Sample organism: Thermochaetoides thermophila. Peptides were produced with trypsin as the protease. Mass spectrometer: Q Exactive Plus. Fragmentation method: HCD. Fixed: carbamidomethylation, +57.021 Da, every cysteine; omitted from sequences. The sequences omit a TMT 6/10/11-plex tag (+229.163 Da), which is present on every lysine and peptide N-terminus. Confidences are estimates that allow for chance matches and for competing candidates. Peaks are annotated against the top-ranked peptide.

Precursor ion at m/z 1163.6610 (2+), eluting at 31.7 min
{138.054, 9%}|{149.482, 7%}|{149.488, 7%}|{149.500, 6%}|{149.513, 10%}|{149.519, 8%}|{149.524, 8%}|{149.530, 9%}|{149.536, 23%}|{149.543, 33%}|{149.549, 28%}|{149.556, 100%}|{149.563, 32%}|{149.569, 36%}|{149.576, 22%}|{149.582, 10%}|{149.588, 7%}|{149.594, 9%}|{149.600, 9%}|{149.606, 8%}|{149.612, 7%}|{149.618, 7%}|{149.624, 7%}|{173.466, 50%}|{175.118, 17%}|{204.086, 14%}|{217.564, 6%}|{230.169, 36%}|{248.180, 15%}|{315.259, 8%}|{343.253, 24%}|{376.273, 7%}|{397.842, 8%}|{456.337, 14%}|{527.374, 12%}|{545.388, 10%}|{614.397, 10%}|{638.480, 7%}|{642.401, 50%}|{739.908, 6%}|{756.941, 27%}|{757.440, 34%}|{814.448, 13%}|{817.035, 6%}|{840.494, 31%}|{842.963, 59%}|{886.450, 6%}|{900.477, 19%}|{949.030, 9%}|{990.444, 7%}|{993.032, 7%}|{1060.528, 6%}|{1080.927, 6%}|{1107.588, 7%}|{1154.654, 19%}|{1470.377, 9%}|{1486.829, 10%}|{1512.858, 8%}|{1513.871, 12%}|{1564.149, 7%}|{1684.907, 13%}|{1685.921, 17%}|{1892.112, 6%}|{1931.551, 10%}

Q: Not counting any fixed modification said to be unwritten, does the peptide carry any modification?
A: Yes (deamidation on N4).

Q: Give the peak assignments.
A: 175.118 -> y1 | 614.397 -> y6 | 840.494 -> y8 | 1512.858 -> y11 | 756.941 -> y11^2 | 1684.907 -> y13 | 842.963 -> y13^2 | 900.477 -> y14^2 | 343.253 -> b1 | 456.337 -> b2 | 527.374 -> b3 | 642.401 -> b4 | 814.448 -> b6 | 1486.829 -> b9 | 949.030 -> b13^2 | 315.259 -> a1 | 1154.654 -> parent-H2O^2 | 230.169 -> intact tag | 757.440 -> y11^2 M+1 | 1513.871 -> y11 M+1 | 1685.921 -> y13 M+1

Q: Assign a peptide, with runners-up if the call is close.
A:
- LLAN[Deamidated]GDKWEPELAAAIR (99%)

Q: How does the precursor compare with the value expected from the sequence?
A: The calculated m/z is 1163.6622, so the error is -1.0 ppm.

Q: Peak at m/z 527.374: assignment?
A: The identity of the m/z 527.374 peak is b3: the first 3 residues (LLA), charge 1+.

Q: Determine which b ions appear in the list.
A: b1, b2, b3, b4, b6, b9 and b13.